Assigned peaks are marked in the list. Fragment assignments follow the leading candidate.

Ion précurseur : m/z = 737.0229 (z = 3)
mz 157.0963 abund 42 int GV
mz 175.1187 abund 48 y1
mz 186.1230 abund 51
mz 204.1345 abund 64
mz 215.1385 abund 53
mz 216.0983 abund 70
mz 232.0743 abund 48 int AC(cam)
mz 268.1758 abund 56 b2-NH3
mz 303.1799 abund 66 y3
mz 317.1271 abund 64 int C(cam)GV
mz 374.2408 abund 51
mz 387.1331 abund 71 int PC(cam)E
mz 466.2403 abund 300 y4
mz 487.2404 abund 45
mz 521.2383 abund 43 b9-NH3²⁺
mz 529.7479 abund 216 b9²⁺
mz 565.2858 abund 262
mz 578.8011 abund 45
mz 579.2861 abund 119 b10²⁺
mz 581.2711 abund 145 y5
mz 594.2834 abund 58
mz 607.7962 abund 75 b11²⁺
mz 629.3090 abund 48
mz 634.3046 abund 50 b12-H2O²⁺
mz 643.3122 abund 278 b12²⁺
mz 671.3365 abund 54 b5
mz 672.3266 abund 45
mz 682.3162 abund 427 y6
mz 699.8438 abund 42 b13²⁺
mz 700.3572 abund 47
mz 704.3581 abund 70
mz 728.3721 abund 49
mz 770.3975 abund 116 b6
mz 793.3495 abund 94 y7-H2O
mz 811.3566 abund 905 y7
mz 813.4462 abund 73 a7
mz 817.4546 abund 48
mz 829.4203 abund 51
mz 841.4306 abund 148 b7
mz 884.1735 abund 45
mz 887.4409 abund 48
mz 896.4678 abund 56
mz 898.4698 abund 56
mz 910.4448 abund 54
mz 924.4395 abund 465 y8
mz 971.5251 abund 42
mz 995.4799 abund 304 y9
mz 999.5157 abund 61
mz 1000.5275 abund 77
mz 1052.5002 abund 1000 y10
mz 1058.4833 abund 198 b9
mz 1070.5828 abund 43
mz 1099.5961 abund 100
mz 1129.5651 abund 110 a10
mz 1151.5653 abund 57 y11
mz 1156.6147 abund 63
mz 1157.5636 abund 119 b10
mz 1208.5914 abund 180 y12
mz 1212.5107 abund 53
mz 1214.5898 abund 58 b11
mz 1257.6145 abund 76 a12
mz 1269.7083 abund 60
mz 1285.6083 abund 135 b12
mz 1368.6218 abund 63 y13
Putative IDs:
1. KRPC(cam)EVAC(cam)GVGAIETDYAGR: confident
Monoisotopic mass: 2208.0416 Da
Precursor error: +2.4 ppm
Share of listed intensity explained: 78%
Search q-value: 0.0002
Organism: Anaerostipes caccae
Observed mass: 2208.047 Da
Stretches of unproven order: K1-E5, A18-G19

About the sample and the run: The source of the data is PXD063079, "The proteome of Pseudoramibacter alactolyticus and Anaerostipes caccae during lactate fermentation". The study's record names Anaerostipes caccae and Pseudoramibacter alactolyticus. Experimental condition: material: cells; time: mid-exponential phase. Digestion was done with trypsin. The instrument was Q Exactive, and the fragmentation method was HCD.